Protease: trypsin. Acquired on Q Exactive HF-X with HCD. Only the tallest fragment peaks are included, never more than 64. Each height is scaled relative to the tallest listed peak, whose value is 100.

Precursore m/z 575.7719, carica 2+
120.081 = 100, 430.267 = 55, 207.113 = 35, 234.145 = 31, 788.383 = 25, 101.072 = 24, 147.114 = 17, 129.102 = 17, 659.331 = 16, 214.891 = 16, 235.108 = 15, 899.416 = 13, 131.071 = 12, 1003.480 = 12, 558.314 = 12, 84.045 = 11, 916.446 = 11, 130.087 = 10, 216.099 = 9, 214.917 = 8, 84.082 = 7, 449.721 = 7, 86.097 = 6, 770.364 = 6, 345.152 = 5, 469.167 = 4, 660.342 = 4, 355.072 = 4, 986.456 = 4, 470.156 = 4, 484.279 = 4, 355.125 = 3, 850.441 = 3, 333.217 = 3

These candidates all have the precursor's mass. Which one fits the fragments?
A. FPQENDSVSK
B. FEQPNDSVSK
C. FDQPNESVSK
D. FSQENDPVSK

D, namely FSQENDPVSK.

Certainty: 99%
Ions assigned: {"immonium E-H2O": 84.045, "immonium K-NH3": 84.082, "immonium Q": 101.072, "immonium F": 120.081, "y1-H2O": 129.102, "y1-NH3": 130.087, "y1": 147.114, "a2": 207.113, "int. SQ": 216.099, "y2": 234.145, "b2": 235.108, "y3": 333.217, "b3-H2O": 345.152, "y4": 430.267, "y8-H2O++": 449.721, "y6": 659.331, "y7-H2O": 770.364, "y7": 788.383, "y8-NH3": 899.416, "y8": 916.446, "y9-NH3": 986.456, "y9": 1003.480}